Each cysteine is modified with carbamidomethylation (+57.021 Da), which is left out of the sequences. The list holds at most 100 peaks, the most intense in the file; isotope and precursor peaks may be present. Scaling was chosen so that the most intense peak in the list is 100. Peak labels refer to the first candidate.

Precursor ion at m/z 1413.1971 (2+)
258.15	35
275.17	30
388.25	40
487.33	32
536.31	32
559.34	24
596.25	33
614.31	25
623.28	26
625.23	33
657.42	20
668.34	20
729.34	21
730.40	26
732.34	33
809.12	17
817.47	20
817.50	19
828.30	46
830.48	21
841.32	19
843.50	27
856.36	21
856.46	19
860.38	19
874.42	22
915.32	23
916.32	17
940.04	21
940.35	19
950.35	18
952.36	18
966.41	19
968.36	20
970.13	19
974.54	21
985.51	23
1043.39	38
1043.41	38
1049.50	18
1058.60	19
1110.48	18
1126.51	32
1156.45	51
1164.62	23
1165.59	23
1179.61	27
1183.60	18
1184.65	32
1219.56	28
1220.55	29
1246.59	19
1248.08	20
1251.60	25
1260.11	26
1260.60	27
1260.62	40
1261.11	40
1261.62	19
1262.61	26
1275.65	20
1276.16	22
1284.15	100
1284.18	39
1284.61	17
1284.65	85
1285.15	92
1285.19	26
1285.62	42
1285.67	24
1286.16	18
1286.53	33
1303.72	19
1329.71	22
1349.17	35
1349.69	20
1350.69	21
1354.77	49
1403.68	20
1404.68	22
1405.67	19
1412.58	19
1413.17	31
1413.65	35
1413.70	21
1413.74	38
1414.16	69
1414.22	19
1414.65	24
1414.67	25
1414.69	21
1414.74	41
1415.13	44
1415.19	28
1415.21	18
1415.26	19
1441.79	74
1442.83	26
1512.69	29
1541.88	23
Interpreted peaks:
y27++	1284.15
y27++ iso2	1285.15
y27++ iso1	1284.65
y14+	1441.79
b13+	1156.45
y13+	1354.77
b9+	828.30
y3+	388.25
b12+	1043.39
y2-NH3+	258.15
y4+	487.33
y11+	1184.65
y2+	275.17
y8+	843.50
b10+	915.32
precursor-NH3++	1404.68
y27-NH3++ iso1	1276.16
y27-NH3++	1275.65
y6+	657.42
b11-H2O+	968.36
b10+ iso1	916.32
Candidates:
* [Acetyl]-SEPGGGEDGSAGLEVSAVQNVADVAVLQK	0.90
Mods: acetylation on the N-terminus
Chemical formula: C118H193N33O47
Theoretical neutral mass: 2824.3727 Da
Precursor mass error: +2.5 ppm
Bond coverage: 13 of 28
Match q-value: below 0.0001
Residues whose order the peaks leave open: S1-E2, P3-G9, A11-G12, E14-V15, A17-V18, Q19-V21, A22-D23, V24-A25, Q28-K29

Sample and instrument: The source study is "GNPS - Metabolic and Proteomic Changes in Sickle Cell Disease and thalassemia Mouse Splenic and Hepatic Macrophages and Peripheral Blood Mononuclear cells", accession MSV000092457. The sample derives from Mus musculus. Sample conditions: material: spleen macrophages; health: beta-thalassemia; genotype: Hbbth3/+ (heterozygous beta1/beta2 globin deletion). Proteins were cut into peptides with trypsin. Instrument for these spectra: timsTOF Pro 2.